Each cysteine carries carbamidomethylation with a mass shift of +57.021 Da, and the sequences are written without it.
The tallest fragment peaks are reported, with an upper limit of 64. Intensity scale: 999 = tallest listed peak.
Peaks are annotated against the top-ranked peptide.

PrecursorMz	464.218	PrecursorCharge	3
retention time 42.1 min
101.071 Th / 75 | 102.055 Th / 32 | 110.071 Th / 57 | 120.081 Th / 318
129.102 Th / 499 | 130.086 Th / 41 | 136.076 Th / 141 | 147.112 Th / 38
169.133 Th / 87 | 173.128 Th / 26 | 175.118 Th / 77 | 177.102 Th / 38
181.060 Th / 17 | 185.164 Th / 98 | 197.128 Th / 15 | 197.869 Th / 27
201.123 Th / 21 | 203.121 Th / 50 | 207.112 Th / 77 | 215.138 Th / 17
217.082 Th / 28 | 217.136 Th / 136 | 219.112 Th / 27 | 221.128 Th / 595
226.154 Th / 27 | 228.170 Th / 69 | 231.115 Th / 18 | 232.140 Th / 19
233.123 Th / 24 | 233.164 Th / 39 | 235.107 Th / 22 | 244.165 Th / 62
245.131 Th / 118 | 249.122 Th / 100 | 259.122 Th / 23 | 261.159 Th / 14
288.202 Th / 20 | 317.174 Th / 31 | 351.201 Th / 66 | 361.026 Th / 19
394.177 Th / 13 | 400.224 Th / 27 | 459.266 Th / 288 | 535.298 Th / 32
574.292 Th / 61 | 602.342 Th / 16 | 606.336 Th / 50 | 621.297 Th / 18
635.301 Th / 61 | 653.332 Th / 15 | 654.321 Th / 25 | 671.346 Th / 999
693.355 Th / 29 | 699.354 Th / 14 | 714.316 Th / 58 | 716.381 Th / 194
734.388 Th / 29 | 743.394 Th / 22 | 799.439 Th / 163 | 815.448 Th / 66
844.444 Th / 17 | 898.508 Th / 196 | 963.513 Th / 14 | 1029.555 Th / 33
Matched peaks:
  101.07 imm. Q
  102.06 imm. E
  110.07 imm. H
  120.08 imm. F
  129.10 y1-H2O
  130.09 y1-NH3
  147.11 y1
  217.08 a2
  394.18 y3
  621.30 y5
  716.38 y6-H2O
  734.39 y6
Sequence: DEQFHLLNSCK
P(correct): 90%
Molecular formula: C59H91N17O20S
Calculated mass: 1389.6347 Da
Matched intensity: 24%
Precursor neutral mass: 1389.632 Da
Order not shown by the fragments: D1-H5, L7-N8, S9-C10

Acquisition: Material from Schistosoma mansoni was analysed. Conditions of this sample: material: esophageal fragment of adult worm; time: adult, 45 days after mouse infection. Peptides were produced with trypsin as the protease. Instrument of acquisition: Q Exactive HF.